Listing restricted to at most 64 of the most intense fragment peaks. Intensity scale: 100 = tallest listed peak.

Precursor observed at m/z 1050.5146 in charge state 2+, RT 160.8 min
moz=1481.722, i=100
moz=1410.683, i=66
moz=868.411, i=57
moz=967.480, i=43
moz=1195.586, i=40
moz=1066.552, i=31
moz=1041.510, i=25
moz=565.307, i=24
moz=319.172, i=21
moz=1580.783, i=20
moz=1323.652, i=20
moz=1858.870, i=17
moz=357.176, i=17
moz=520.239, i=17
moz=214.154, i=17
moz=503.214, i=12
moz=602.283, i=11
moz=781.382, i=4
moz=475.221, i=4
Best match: QIDYVASQEVVSTDFVGSR
P(correct): 99%
Competing matches: nothing close
Elemental formula: C91H142N24O33
Error: -1.2 ppm
Explained intensity: 99%
Bond coverage: 13 of 18
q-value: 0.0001
From protein: Glyceraldehyde-3-phosphate dehydrogenase (gapB, Q88KZ0)
Assignments:
  1481.722 y_14
  1410.683 y_13
  868.411 y_8
  967.480 y_9
  1195.586 y_11
  1066.552 y_10
  1041.510 precursor-H2O^2
  565.307 y_5
  319.172 y_3
  1580.783 y_15
  1323.652 y_12
  1858.870 y_17
  357.176 b_3
  520.239 b_4
  214.154 a_2
  503.214 b_4-NH3
  602.283 b_5-NH3
  781.382 y_7

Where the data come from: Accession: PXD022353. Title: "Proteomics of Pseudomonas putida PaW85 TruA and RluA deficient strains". Taxon: Pseudomonas putida KT2440. Recorded for this sample: strain: PaW85 (KT2440 isogenic); material: whole cells; genotype: truA deletion; medium: M9 glucose + casamino acids; time: mid-log phase. Proteins were subjected to digestion with trypsin. Analysis was carried out on LTQ Orbitrap XL.